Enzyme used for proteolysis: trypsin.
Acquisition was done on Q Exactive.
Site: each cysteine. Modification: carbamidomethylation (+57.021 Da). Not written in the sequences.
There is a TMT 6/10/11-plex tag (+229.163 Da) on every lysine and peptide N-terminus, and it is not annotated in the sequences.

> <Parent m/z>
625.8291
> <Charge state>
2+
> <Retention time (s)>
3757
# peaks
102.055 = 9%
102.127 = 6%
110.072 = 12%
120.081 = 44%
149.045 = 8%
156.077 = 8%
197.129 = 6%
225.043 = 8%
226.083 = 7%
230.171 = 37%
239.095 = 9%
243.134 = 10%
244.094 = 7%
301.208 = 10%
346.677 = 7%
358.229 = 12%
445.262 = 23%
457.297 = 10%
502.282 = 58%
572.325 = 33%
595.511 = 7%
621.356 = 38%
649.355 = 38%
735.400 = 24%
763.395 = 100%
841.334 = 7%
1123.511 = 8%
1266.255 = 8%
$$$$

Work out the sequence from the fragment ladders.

In neutral form, the 2+ precursor at m/z 625.8291 has a mass of 1249.644 Da.

b ions in order from the N-terminus, measured from a proton (1.007):
b1 301.208: +300.201 = A with the terminal +229.16
b2 358.229: +57.021 = G
b3 445.262: +87.033 = S
b4 502.282: +57.020 = G
b5 649.355: +147.073 = F
b6 763.395: +114.040 = N
Step from the final b ion to the whole peptide (MH+ - H2O): 469.25 = an unread stretch

Putting the steps together: AGSGFN[469.25 Da]. This is not a full sequence.

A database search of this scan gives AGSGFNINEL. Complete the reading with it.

469.25 Da is INEL, whose residues add up to 469.254.
Peptide mass: 1249.651 Da (calculated).

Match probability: 0.99
Marked peaks: 102.055 -> imm E; 120.081 -> imm F; 226.083 -> internal-NE-H2O; 230.171 -> intact tag; 243.134 -> y2-H2O; 244.094 -> internal-NE; 301.208 -> b1; 358.229 -> b2; 445.262 -> b3; 502.282 -> b4; 621.356 -> a5; 649.355 -> b5; 735.400 -> a6; 763.395 -> b6